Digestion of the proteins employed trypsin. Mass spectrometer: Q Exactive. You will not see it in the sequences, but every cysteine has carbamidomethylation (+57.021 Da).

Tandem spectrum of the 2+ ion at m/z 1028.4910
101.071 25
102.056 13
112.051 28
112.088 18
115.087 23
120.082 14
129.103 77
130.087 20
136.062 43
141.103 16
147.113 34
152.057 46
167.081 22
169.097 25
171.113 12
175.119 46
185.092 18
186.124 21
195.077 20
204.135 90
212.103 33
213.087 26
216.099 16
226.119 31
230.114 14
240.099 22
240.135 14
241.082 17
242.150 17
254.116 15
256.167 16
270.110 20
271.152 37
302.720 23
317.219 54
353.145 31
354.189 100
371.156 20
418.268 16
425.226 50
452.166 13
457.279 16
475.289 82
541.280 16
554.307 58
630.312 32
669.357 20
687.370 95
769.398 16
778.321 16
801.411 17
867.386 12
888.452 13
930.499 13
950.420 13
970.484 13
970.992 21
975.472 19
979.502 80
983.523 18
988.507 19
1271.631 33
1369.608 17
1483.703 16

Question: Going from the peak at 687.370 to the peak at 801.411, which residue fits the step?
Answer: It works out to 114.041, which fits asparagine (N) (residue mass 114.043).

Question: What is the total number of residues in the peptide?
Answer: 20 residues.

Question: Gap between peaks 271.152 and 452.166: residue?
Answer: The gap comes to 181.014. The residue that fits is threonine (T) with phosphorylation, residue mass 181.014.

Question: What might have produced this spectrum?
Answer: RNT(+79.97)ASSVATLSSNPDGTLGK (prob. 0.95)

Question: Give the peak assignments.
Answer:
112.088 → imm R-17
129.103 → y1-18
130.087 → y1-17
147.113 → y1
171.113 → VA internal
185.092 → PD-28 internal
186.124 → y2-18
204.135 → y2
212.103 → NP internal
213.087 → PD internal
270.110 → PDG internal
271.152 → b2
317.219 → y3
354.189 → b3-98
371.156 → PDGT internal
418.268 → y4
425.226 → b4-98
452.166 → b3
457.279 → y5-18
475.289 → y5
669.357 → y7-18
687.370 → y7
769.398 → b8-98
778.321 → b7-18
801.411 → y8
888.452 → y9
975.472 → y10
979.502 → prec-98^2
983.523 → b10-98
1271.631 → b13-98
1369.608 → b13
1483.703 → b15-98

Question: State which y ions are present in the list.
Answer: y1, y2, y3, y4, y5, y7, y8, y9 and y10.